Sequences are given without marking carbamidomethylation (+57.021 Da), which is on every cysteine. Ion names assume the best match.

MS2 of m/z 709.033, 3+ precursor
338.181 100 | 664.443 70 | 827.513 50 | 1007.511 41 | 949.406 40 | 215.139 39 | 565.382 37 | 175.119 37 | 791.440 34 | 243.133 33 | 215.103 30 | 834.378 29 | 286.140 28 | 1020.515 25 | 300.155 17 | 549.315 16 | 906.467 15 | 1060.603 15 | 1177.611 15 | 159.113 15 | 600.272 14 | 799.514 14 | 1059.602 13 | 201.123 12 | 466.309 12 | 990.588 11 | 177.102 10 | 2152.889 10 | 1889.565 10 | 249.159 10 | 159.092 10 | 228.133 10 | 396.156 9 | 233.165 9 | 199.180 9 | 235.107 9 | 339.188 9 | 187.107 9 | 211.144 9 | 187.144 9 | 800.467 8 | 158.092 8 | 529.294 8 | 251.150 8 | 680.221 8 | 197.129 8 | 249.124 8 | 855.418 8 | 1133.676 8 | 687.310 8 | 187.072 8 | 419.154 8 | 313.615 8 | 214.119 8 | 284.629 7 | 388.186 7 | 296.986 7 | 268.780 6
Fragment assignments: {"y1-NH3": 158.092, "internal SV-CO": 159.113, "y1": 175.119, "internal SV": 187.107, "internal PL": 211.144, "internal FS": 235.107, "y2": 338.181, "b4": 466.309, "b5": 565.382, "y4": 600.272, "y5": 687.310, "a7": 799.514, "b7": 827.513, "y6": 834.378, "y7": 949.406, "b9-H2O": 1059.602, "b9-H2O M+1": 1060.603}
Possible identities: {"RPLVVVYYSVDFSFDYR": "confident"}
Chemical formula: C102H145N23O27; Monoisotopic mass: 2124.0680 Da; Intensity explained: 41%; Cleavages seen: 9 of 16; Protein: Protein disulfide-isomerase A4 (PDIA4, P13667); Location: 412-428
Another precursor seems to contribute: VDALNDEINFLR, charge 2, m/z 709.87; its peaks: b2 215.103, b3 286.140, y4 549.315, y6 791.440, y7 906.467, y8 1020.515

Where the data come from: The origin of the sample is Homo sapiens. The study examines how stable lentiviral overexpression of HDAC5 changes the proteome of four urothelial carcinoma cell lines (RT112, VM-Cub-1, SW1710, UM-UC-3), each compared with its vector-only control. A benign immortalized urothelial cell line (HBLAK) with vector only was included as a non-cancerous reference. Sample conditions: strain: RT-112; material: cultured cells; genotype: empty vector control; health: urothelial carcinoma; medium: DMEM GlutaMAX with 10% fetal calf serum. Proteolysis: trypsin. The fragmentation method was HCD, and the measurements were made on Q Exactive.